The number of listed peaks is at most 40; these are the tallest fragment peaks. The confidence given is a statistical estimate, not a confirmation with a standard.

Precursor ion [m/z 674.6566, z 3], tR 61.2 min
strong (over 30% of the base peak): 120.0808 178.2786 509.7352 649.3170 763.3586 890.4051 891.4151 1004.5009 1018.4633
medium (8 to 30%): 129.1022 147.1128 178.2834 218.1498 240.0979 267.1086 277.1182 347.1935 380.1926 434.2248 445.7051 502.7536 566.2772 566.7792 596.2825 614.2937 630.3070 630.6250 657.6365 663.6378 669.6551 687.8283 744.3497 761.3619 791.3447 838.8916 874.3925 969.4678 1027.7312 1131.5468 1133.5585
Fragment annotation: imm. F 120.08, y1-18 129.10, y1 147.11, y2 218.15, b2 267.11, internal FE 277.12, y3 347.19, b3 380.19, y4 434.22, b7^2+ 445.71, y9^2+ 502.75, b8^2+ 509.74, b9^2+ 566.28, y10^2+ 566.78, b5-18 596.28, b5 614.29, b10^2+ 630.31, y6 649.32, b6 761.36, y7 763.36, y8-17 874.39, b7 890.41, y8 891.42, y9 1004.50, b8 1018.46, b9 1131.55
Proposed peptide: EHLSFFEQLQNSQSEAK - confident, 98%
Modifications: none
Formula: C88H132N24O31
Calculated mass: 2020.9490 Da
Share of listed intensity explained: 75%
Backbone bonds with an ion: 13 of 16
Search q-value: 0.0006
Protein match: Uncharacterized protein YwpF (ywpF, P94588)
Organism: Bacillus subtilis
Residues the ladder does not order: E1-H2, S4-F5, S12-Q13

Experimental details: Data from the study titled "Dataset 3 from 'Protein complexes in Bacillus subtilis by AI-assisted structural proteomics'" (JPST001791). The sample was prepared from Bacillus subtilis subsp. subtilis str. 168. Cells crosslinked in suspension with DSSO, lysed; soluble proteome fractionated by protein SEC into pools; tryptic digestion; crosslinked peptides enriched by SCX and separated by peptide SEC; Orbitrap Fusion Lumos or Q Exactive HF LC-MS/MS. The peptides result from digestion with trypsin. Instrument = Orbitrap Fusion Lumos.